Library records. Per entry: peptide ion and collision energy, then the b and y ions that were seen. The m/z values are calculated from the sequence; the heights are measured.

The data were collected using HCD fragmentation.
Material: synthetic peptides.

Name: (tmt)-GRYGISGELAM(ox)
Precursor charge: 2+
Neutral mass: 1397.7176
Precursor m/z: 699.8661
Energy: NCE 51
Ion m/z	rel. int.	assignment
166.053	100	y1+
237.090	28	y2+
287.192	22	b1+
432.250	8	b6++
443.293	22	b2+
460.761	19	b7++
525.282	28	b8++
606.356	6	b3+
663.378	17	b4+
776.462	8	b5+
920.515	25	b7+
1049.558	28	b8+
END

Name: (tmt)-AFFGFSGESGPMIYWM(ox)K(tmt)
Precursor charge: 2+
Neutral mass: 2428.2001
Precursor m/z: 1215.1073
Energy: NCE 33
Ion m/z	rel. int.	assignment
301.207	76	b1+
376.276	79	y1+
448.276	100	b2+
523.311	29	y2+
595.344	66	b3+
652.366	48	b4+
709.390	36	y3+
799.434	52	b5+
872.454	40	y4+
886.466	30	b6+
943.488	15	b7+
985.538	8	y5+
1072.530	42	b8+
1159.562	33	b9+
1213.631	8	y7+
1216.584	37	b10+
1270.653	9	y8+
1357.685	7	y9+
1444.677	13	b12+
1557.761	14	b13+
1630.781	6	y12+
END

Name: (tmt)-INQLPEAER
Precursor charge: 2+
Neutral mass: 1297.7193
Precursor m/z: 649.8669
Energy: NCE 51
Ion m/z	rel. int.	assignment
175.119	100	y1+
304.162	6	y2+
343.254	53	b1+
375.199	29	y3+
457.297	82	b2+
504.241	3	y4+
585.356	71	b3+
601.294	18	y5+
698.440	10	b4+
714.378	4	y6+
842.437	2	y7+
956.480	2	y8+
END

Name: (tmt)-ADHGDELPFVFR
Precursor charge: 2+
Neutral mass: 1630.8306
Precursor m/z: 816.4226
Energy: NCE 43
Ion m/z	rel. int.	assignment
175.119	49	y1+
301.207	27	b1+
322.187	13	y2+
416.234	100	b2+
421.256	9	y3+
427.696	80	b6++
484.238	20	b7++
532.764	3	b8++
553.293	13	b3+
610.315	10	b4+
665.377	25	y5+
725.342	40	b5+
778.461	25	y6+
854.384	34	b6+
907.504	31	y7+
967.468	12	b7+
1022.531	6	y8+
1079.552	13	y9+
1216.611	23	y10+
1331.638	3	y11+
END

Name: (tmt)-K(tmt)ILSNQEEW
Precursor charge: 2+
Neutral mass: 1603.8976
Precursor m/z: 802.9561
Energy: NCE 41
Ion m/z	rel. int.	assignment
205.097	24	y1+
450.818	42	b4++
507.839	67	b5++
571.869	52	b6++
587.428	100	b1+
636.390	21	b7++
700.512	44	b2+
700.911	5	b8++
813.596	29	b3+
900.628	14	b4+
1014.671	35	b5+
1142.730	9	b6+
1271.772	5	b7+
END

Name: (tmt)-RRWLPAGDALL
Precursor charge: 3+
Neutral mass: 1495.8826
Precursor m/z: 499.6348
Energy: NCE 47
Ion m/z	rel. int.	assignment
132.102	29	y1+
245.186	4	y2+
271.690	4	b2++
364.730	4	b3++
386.271	8	b1+
421.272	6	b4++
469.798	5	b5++
505.316	5	b6++
533.827	26	b7++
591.341	100	b8++
626.859	3	b9++
728.452	1	b3+
841.536	1	b4+
END

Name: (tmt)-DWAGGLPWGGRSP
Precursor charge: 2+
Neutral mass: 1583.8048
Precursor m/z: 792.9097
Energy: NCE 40
Ion m/z	rel. int.	assignment
116.071	12	y1+
203.103	14	y2+
345.197	100	b1+
359.204	4	y3+
416.225	5	y4+
473.247	12	y5+
531.276	30	b2+
602.314	20	b3+
659.326	21	y6+
691.862	13	b11++
716.357	73	b5+
735.378	3	b12++
756.379	31	y7+
829.441	54	b6+
869.463	3	y8+
926.493	7	b7+
983.506	16	y10+
1054.543	15	y11+
1112.573	2	b8+
1169.594	2	b9+
1226.616	2	b10+
1240.622	33	y12+
END

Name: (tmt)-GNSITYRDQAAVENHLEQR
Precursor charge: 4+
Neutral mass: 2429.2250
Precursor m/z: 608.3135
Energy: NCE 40
Ion m/z	rel. int.	assignment
175.119	50	y1+
287.192	7	b1+
303.178	71	y2+
341.685	26	y5++
398.707	3	y6++
401.235	11	b2+
432.220	55	y3+
488.267	39	b3+
511.285	9	b7++
545.304	86	y4+
568.799	33	b8++
601.351	20	b4+
629.317	2	b15+++
632.828	45	b9++
668.346	65	b10++
682.363	32	y5+
702.398	19	b5+
703.865	100	b11++
753.399	47	b12++
796.406	29	y6+
817.920	53	b13++
865.462	9	b6+
874.942	57	b14++
915.448	5	y15++
925.449	18	y7+
1015.506	3	y17++
1024.517	6	y8+
1095.554	4	y9+
END

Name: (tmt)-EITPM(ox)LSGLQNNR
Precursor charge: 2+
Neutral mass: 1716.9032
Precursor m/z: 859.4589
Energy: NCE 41
Ion m/z	rel. int.	assignment
175.119	17	y1+
289.162	5	y2+
359.213	100	b1+
403.205	5	y3+
472.297	39	b2+
531.263	4	y4+
573.345	37	b3+
644.347	2	y5+
670.397	1	b4+
701.369	12	y6+
788.401	9	y7+
817.433	3	b5+
901.485	10	y8+
1048.520	1	y9+
END

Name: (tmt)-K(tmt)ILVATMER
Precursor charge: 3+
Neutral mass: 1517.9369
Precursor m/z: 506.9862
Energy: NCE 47
Ion m/z	rel. int.	assignment
175.119	100	y1+
294.218	43	b1++
304.162	6	y2+
350.760	43	b2++
407.302	62	b3++
435.202	6	y3+
456.836	39	b4++
492.355	18	b5++
536.250	4	y4+
542.878	3	b6++
587.428	11	b1+
607.287	10	y5+
608.399	2	b7++
700.512	3	b2+
706.355	9	y6+
813.596	5	b3+
819.439	7	y7+
912.665	2	b4+
932.523	6	y8+
END

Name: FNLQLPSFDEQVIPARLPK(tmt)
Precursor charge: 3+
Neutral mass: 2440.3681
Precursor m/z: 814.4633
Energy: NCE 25
Ion m/z	rel. int.	assignment
262.119	10	b2+
375.203	6	b3+
455.805	4	y6++
503.261	8	b4+
616.345	10	b5+
690.432	2	y10++
864.996	2	y13++
913.522	100	y14++
970.064	22	y15++
1034.094	6	y16++
1090.636	4	y17++
END

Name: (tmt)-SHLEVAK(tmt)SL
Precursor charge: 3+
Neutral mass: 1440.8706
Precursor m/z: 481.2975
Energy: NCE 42
Ion m/z	rel. int.	assignment
110.071	6	imm(H)
132.102	2	y1+
219.134	2	y2+
227.634	17	b2++
284.176	11	b3++
317.202	21	b1+
348.698	24	b4++
398.232	3	b5++
454.261	100	b2+
567.345	10	b3+
576.392	12	y3+
647.429	17	y4+
696.388	9	b4+
746.497	7	y5+
795.456	1	b5+
875.540	3	y6+
END

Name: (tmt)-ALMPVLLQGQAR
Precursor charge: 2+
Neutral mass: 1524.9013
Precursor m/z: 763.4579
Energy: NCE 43
Ion m/z	rel. int.	assignment
175.119	29	y1+
246.156	5	y2+
301.207	100	b1+
374.215	2	y3+
414.291	77	b2+
431.236	8	y4+
545.332	54	b3+
559.295	5	y5+
642.385	5	b4+
672.379	8	y6+
741.453	28	b5+
785.463	9	y7+
854.537	15	b6+
884.531	4	y8+
967.621	3	b7+
981.584	37	y9+
1112.625	13	y10+
1225.708	9	y11+
END